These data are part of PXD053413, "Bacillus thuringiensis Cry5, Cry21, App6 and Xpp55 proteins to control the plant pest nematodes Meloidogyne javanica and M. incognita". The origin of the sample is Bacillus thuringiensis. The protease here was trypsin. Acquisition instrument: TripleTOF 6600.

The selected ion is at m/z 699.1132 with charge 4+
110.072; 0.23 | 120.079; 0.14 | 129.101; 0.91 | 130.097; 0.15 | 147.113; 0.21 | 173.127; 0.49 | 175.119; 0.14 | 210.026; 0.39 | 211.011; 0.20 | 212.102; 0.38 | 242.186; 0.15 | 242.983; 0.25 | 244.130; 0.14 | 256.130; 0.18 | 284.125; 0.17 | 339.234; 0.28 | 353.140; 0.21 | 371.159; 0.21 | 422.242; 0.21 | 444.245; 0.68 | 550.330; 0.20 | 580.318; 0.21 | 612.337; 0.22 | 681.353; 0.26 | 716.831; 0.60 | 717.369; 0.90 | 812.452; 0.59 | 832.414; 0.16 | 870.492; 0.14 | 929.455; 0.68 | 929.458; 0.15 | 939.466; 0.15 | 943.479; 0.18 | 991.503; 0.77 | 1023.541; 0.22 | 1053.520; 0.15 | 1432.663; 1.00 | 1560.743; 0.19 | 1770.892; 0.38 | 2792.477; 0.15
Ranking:
#1 SLKDPASIPNPLKPGEGYPDHYNKR (90%)
Modifications: none
Chemical formula: C125H193N35O38
Theoretical neutral mass: 2792.4246 Da
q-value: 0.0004
Observed mass: 2792.424 Da
Residues whose order the peaks leave open: S1-D4, P5-A6, S7-I8, P9-N10, P11-L12, P14-Y18, Y22-K24
Ions assigned:
- y1, 175.119
- y4, 580.318
- y5, 717.369
- y6, 832.414
- y7, 929.458
- y12, 1432.663
- y12^2+, 716.831
- y13, 1560.743
- y15, 1770.892
- y17^2+, 991.503
- b4, 444.245
- b6, 612.337
- b8, 812.452
- b10, 1023.541
- b7-H2O, 681.353
- a2, 173.127
- PN internal, 212.102
- LK internal, 242.186
- KD internal, 244.130
- PAS internal, 256.130
- DPA internal, 284.125
- DPAS internal, 371.159
- IPNP internal, 422.242
- imm H, 110.072